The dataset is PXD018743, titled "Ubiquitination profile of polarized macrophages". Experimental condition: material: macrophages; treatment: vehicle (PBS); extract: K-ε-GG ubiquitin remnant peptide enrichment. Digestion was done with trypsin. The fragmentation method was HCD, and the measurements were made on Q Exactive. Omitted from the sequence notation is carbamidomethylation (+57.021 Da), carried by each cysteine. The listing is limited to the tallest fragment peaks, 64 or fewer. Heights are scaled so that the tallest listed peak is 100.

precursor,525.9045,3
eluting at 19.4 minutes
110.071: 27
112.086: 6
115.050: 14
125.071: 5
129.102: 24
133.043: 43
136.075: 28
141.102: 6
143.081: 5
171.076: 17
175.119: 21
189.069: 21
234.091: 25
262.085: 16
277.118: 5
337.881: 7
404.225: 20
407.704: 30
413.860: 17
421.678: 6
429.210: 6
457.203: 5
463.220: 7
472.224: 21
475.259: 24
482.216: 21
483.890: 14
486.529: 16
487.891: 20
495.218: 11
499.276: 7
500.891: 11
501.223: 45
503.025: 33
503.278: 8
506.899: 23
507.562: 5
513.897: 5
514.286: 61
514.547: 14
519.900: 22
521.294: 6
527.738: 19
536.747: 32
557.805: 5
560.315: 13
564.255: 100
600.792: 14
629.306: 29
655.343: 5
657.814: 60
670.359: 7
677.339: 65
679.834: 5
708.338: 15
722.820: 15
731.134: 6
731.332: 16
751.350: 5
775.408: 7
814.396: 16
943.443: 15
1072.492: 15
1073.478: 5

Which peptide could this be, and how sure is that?
CTK[GG]EEHLCTQR, high, 99%

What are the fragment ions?
110.071 Imm-H, 112.086 Imm-R-NH3, 133.043 a1, 175.119 y1, 234.091 a2, 262.085 b2, 404.225 y3, 407.704 y6²⁺, 463.220 y7-H2O²⁺, 472.224 y7²⁺, 519.900 p-H2O³⁺, 527.738 y8-H2O²⁺, 536.747 y8²⁺, 564.255 y4, 657.814 y9²⁺, 677.339 y5, 708.338 y10²⁺, 814.396 y6, 943.443 y7, 1072.492 y8